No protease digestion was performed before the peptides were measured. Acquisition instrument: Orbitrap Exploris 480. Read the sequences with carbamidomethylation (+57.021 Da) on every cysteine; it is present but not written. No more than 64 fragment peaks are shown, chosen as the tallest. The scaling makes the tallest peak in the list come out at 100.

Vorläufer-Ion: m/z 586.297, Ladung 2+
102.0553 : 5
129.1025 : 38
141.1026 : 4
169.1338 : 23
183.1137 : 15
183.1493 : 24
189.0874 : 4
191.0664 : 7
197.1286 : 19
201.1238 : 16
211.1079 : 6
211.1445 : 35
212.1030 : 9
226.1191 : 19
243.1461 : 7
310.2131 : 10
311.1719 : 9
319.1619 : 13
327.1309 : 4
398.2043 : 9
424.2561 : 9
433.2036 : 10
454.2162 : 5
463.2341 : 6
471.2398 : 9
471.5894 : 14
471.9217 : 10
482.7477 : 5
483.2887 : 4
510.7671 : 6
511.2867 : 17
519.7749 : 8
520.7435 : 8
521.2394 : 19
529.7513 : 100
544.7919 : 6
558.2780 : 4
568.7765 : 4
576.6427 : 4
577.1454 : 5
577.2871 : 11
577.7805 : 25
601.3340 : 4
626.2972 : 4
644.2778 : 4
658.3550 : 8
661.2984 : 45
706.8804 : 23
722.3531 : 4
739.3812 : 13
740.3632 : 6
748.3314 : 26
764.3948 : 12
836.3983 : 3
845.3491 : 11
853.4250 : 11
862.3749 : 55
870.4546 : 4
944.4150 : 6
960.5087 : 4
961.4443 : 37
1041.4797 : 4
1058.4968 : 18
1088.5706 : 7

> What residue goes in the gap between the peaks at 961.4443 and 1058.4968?
Taking the difference yields 97.0525, in agreement with proline (P), residue mass 97.0528.

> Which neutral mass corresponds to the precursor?
1170.579 Da. Working: subtract the proton mass 1.00728 from the m/z, then multiply by 2.

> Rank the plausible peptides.
LPVNSPMNKGD [0.99]

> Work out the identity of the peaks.
m/z 169.1338: PV-CO internal
m/z 183.1493: a(2)
m/z 191.0664: y(2)
m/z 197.1286: PV internal
m/z 211.1445: b(2)
m/z 243.1461: NK internal
m/z 310.2131: b(3)
m/z 311.1719: PVN internal
m/z 319.1619: y(3)
m/z 398.2043: PVNS internal
m/z 424.2561: b(4)
m/z 433.2036: y(4)
m/z 471.2398: PMNK internal
m/z 482.7477: b(9)-NH3^2+
m/z 510.7671: b(10)-H2O^2+
m/z 511.2867: b(5)
m/z 519.7749: b(10)^2+
m/z 520.7435: y(10)-H2O^2+
m/z 521.2394: y(10)-NH3^2+
m/z 529.7513: y(10)^2+
m/z 577.2871: prec-H2O^2+
m/z 577.7805: prec-NH3^2+
m/z 626.2972: PVNSPM internal
m/z 644.2778: y(6)-NH3
m/z 661.2984: y(6)
m/z 722.3531: b(7)-NH3
m/z 739.3812: b(7)
m/z 748.3314: y(7)
m/z 836.3983: b(8)-NH3
m/z 845.3491: y(8)-NH3
m/z 853.4250: b(8)
m/z 862.3749: y(8)
m/z 944.4150: y(9)-NH3
m/z 961.4443: y(9)
m/z 1058.4968: y(10)